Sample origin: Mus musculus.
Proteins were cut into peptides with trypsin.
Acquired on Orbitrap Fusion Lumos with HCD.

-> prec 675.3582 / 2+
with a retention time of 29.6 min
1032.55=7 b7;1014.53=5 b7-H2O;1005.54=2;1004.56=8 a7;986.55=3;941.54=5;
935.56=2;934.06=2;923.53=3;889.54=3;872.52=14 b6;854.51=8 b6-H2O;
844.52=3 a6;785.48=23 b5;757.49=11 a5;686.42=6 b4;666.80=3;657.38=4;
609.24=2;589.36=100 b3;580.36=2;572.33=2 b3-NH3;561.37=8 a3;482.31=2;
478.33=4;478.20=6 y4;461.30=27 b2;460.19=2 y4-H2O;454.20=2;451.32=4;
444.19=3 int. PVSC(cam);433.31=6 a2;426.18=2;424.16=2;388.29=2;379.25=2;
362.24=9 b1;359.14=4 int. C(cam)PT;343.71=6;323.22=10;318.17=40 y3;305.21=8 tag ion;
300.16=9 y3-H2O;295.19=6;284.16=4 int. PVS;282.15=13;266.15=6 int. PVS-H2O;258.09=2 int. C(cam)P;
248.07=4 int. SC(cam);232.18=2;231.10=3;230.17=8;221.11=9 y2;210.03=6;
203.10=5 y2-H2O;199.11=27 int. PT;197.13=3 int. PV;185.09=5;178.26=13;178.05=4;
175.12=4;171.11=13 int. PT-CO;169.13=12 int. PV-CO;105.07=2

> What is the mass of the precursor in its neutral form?
1348.702 Da, where the mass equals 2 times (m/z − 1.00728).

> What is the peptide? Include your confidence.
(tmtpro)-GVQPVSC(cam)PTT
Estimated confidence: near certain
Could also be: none found

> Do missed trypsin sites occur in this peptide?
None present.

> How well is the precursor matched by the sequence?
That is an error of +2.7 ppm, since the calculated m/z is 675.3563.

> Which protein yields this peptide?
Laminin subunit alpha-2 (Lama2, Q60675), residues 3109 to 3118.

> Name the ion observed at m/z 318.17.
The ion y3 accounts for m/z 318.17: the last 3 residues (PTT), charge 1+.